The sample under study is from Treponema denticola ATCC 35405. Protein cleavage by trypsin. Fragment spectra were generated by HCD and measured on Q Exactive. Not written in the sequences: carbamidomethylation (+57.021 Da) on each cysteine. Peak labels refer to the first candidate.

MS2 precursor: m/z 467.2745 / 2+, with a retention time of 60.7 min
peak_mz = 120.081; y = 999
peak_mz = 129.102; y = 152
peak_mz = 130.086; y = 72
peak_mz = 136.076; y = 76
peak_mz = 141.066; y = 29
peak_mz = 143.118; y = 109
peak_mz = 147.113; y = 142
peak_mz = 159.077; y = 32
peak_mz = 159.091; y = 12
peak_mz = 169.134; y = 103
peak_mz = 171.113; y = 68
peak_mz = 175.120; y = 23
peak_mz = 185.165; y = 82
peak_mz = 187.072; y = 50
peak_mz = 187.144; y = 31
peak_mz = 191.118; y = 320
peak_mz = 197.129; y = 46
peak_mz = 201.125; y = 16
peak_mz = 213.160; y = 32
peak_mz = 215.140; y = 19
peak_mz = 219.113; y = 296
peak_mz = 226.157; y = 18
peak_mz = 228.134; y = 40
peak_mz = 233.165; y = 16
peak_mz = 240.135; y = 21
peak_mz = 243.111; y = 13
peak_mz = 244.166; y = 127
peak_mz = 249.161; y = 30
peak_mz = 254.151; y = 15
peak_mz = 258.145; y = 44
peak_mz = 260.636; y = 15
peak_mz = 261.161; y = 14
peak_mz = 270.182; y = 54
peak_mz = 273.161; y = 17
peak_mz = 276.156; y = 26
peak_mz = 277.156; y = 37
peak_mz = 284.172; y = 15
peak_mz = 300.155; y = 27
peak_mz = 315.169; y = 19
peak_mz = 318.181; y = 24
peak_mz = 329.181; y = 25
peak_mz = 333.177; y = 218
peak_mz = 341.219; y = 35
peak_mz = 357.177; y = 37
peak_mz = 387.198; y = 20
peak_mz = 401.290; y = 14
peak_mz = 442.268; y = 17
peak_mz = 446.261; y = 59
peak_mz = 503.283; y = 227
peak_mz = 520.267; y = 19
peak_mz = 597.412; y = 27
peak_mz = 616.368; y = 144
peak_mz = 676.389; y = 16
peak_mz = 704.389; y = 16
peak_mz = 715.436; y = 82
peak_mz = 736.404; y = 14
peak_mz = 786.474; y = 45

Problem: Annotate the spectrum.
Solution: 120.081: Imm-F; 191.118: a_2; 219.113: b_2; 503.283: y_5; 333.177: y_3; 129.102: y_1-18; 616.368: y_6; 147.113: y_1; 143.118: internal-AV-28; 185.165: internal-VI-28; 715.436: y_7; 130.086: y_1-17; 171.113: internal-AV; 446.261: y_4; 270.182: internal-VIG; 187.072: internal-GE; 786.474: y_8; 258.145: y_2-18; 228.134: internal-GIG; 357.177: internal-GIGE; 341.219: internal-AVIG; 159.077: internal-GE-28; 213.160: internal-VI; 300.155: internal-IGE; 276.156: y_2; 318.181: b_3; 315.169: y_3-18

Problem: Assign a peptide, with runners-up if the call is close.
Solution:
#1 FAVIGIGEK [0.99]